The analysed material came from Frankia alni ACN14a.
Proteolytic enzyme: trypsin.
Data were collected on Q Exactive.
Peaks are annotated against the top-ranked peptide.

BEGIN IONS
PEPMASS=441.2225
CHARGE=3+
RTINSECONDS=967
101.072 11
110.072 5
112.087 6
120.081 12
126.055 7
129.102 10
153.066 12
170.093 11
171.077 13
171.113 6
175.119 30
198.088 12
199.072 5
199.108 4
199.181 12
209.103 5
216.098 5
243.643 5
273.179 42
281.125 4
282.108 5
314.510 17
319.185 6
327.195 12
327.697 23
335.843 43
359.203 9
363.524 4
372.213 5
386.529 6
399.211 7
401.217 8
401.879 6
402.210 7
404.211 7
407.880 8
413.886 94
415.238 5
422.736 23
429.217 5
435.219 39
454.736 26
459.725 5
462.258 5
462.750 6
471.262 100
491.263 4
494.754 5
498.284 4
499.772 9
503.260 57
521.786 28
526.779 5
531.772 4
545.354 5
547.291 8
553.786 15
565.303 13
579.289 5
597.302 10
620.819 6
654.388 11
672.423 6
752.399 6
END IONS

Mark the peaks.
y1 = 175.12, y4 = 545.35, y4++ = 273.18, y6++ = 404.21, y7++ = 454.74, y8++ = 503.26, y8+++ = 335.84, y9++ = 553.79, y10++ = 597.30, b2 = 216.10, y3-NH3 = 415.24, y6-CH4SO++ = 372.21, y7-CH4SO++ = 422.74, y8-CH4SO++ = 471.26, y8-NH3++ = 494.75, y9-CH4SO++ = 521.79, y10-CH4SO++ = 565.30, b2-H2O = 198.09, b2-NH3 = 199.07, a1 = 101.07, precursor-H2O+++ = 435.22, R-NH3 immonium = 112.09

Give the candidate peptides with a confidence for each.
QSTPTM[+15.9949]DLTRR
P(correct): 99%